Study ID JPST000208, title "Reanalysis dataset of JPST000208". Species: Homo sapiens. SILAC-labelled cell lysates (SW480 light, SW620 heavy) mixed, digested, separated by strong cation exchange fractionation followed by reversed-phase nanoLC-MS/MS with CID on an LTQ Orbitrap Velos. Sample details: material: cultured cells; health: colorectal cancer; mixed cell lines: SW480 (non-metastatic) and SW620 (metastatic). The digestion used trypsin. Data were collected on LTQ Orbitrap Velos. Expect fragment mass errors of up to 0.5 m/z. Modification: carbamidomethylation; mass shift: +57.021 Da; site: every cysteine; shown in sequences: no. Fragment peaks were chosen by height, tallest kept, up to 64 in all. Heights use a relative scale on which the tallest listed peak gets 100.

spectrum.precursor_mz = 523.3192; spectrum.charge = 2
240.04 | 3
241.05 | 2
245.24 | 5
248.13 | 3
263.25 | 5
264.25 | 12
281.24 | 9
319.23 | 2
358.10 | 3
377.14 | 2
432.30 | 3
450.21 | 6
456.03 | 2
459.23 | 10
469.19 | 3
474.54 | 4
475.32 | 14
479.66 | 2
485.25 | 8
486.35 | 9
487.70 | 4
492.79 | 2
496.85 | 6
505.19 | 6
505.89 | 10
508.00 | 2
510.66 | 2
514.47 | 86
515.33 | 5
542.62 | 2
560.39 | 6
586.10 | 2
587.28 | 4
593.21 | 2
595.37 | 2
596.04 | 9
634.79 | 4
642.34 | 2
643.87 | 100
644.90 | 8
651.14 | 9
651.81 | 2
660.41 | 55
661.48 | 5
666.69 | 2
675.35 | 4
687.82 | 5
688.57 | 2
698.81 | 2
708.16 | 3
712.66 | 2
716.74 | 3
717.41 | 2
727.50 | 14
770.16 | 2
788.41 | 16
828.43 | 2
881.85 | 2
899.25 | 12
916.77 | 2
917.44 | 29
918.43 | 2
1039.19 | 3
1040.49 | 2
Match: KELDKITAK
Confidence in the match: confident
Modified residues: none
Molecular formula: C46H84N12O15
Error: +5.7 ppm
Explained intensity: 34%
Bonds covered: 7 of 8
From protein: Periodic tryptophan protein 2 homolog (PWP2, Q15269)
Position in protein: 592-600
Species: Homo sapiens
Observed mass: 1044.624 Da
Labelled peaks:
precursor-H2O(2+) 514.47
y8 917.44
y7 788.41
b6 727.50
y8(2+) 459.23
b4 486.35
y5 560.39
y6 675.35
b4-NH3 469.19
b2-H2O 240.04
y4 432.30
y3 319.23
y8 iso1 918.43
b7 828.43